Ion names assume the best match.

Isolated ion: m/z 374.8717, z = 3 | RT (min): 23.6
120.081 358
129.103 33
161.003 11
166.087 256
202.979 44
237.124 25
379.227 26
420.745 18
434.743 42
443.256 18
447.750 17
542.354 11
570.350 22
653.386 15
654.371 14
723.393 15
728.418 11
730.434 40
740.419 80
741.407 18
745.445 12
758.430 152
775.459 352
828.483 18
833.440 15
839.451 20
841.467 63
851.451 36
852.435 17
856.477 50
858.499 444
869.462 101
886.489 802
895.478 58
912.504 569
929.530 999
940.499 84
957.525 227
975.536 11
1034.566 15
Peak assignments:
166.087,y_1
237.124,y_2
570.350,b_4
758.430,b_6
886.489,b_7
957.525,b_8
653.386,b_5-H2O
654.371,b_5-NH3
740.419,b_6-H2O
741.407,b_6-NH3
869.462,b_7-NH3
434.743,b_7-H2O²⁺
940.499,b_8-NH3
542.354,a_4
730.434,a_6
858.499,a_7
929.530,a_8
120.081,immonium F
Top candidate: KRRETSQAF
Est. probability: 99%
Molecular formula: C47H79N17O15; Theoretical neutral mass: 1121.5942 Da; Precursor mass error: -0.8 ppm; Share of listed intensity explained: 72%; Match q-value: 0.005; Protein: Acyl-CoA:lysophosphatidylglycerol acyltransferase 1 (LPGAT1, Q92604); Protein positions: 190-198; Species: Homo sapiens; Observed mass: 1121.593 Da; Residues the ladder does not order: K1-E4, T5-S6

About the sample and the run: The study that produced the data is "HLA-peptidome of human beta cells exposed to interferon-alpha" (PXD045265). Sample origin: Homo sapiens. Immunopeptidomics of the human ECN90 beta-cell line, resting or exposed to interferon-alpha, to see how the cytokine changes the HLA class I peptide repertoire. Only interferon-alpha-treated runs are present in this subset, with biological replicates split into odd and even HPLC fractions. Experimental condition: strain: ECN90 beta-cell line; material: pancreatic beta cells; treatment: interferon-alpha; fraction: even HPLC fractions pool. Proteolytic digestion was not part of the sample preparation. Acquisition instrument: Q Exactive HF.